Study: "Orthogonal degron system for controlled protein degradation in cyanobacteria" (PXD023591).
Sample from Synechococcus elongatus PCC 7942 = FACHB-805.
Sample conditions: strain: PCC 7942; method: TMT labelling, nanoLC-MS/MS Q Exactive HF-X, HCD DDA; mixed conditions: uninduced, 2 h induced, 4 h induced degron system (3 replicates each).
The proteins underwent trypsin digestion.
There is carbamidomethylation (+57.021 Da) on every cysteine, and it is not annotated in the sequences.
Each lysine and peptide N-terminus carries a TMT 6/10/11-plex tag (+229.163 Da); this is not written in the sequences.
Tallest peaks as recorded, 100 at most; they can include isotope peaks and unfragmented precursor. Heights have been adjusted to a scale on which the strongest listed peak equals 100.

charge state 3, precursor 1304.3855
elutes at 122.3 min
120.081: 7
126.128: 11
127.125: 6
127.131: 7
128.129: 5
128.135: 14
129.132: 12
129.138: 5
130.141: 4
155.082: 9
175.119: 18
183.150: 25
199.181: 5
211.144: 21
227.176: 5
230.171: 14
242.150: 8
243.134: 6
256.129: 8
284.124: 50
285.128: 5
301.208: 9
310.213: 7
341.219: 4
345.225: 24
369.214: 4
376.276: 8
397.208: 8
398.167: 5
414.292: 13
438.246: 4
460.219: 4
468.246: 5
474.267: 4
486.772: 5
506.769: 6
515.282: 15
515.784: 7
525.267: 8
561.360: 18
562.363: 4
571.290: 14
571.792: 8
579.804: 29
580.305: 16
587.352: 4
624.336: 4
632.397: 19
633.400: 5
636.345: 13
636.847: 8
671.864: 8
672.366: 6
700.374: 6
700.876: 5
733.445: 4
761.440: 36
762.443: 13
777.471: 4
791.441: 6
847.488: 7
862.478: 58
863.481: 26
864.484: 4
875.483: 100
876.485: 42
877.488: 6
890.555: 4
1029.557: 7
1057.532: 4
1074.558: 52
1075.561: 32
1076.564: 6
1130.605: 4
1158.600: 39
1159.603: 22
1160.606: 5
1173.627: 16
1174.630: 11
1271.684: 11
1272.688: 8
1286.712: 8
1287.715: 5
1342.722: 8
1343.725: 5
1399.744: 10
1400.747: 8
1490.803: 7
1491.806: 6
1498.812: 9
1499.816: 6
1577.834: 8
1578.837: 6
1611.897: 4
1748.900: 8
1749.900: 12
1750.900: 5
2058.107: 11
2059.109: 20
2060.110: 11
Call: ALFAENPGEIAGVILEPIVGNSGFIVPDAGFLEGLR
ID confidence: almost certain, 99%
Mods: only the fixed ones; Mass error: +6.7 ppm; Matched intensity: 85%; Bond coverage: 26 of 35; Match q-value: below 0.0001; Observed mass: 3910.135 Da; Residues the ladder does not order: P7-G8, L15-E16, P17-V19, G20-N21, G23-F24, P27-D28, G30-F31, G34-L35
Interpreted peaks: {"175.119": "y1", "345.225": "y3", "474.267": "y4", "587.352": "y5", "791.441": "y7", "862.478": "y8", "1074.558": "y10", "1173.627": "y11", "1286.712": "y12", "1490.803": "y14", "1577.834": "y15", "1748.900": "y17", "2058.107": "y20", "301.208": "b1", "414.292": "b2", "561.360": "b3", "632.397": "b4", "761.440": "b5", "875.483": "b6", "1029.557": "b8", "1158.600": "b9", "1271.684": "b10", "1342.722": "b11", "1399.744": "b12", "1498.812": "b13", "1611.897": "b14", "1057.532": "y10-NH3", "733.445": "a5", "847.488": "a6", "1130.605": "a9", "155.082": "int PG", "183.150": "int PI-CO", "199.181": "int IL-CO", "211.144": "int PI", "227.176": "int IL", "242.150": "int IAG", "243.134": "int EI", "284.124": "int PGE", "310.213": "int PIV", "341.219": "int IAGV", "397.208": "int PGEI", "398.167": "int ENPG", "468.246": "int PGEIA", "525.267": "int PGEIAG", "120.081": "immonium F", "230.171": "tag ion", "126.128": "reporter", "127.125": "reporter", "127.131": "reporter", "128.129": "reporter", "128.135": "reporter", "129.132": "reporter", "129.138": "reporter", "130.141": "reporter", "285.128": "int PGE iso1", "562.363": "b3 iso1", "633.400": "b4 iso1", "762.443": "b5 iso1", "863.481": "y8 iso1", "864.484": "y8 iso2", "876.485": "b6 iso1", "877.488": "b6 iso2", "1075.561": "y10 iso1", "1076.564": "y10 iso2", "1159.603": "b9 iso1", "1160.606": "b9 iso2", "1174.630": "y11 iso1", "1272.688": "b10 iso1", "1287.715": "y12 iso1", "1343.725": "b11 iso1", "1400.747": "b12 iso1", "1491.806": "y14 iso1", "1499.816": "b13 iso1", "1578.837": "y15 iso1", "1749.900": "y17 iso1", "1750.900": "y17 iso2", "2059.109": "y20 iso1", "2060.110": "y20 iso2"}